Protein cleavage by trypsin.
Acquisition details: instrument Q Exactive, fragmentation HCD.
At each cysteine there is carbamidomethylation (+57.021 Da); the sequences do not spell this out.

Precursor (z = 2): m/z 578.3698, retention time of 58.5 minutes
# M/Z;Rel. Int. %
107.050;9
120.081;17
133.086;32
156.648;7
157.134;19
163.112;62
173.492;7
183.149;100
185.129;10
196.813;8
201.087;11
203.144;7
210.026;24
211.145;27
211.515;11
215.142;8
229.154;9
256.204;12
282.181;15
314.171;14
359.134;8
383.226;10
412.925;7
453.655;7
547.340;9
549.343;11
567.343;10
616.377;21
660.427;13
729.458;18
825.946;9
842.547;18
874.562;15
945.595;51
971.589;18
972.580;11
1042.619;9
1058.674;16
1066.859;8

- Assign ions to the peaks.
  y5	547.340
y6 +L	660.427
y8 +TI	874.562
y9 +A	945.595
y10 +I	1058.674
b2 +PI	211.145
b3 +A	282.181
b4 +T	383.226
a2	183.149

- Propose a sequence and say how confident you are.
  {"PIATILSVLTK": "99%"}

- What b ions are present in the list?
  b2, b3 and b4.

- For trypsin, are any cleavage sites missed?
  None present.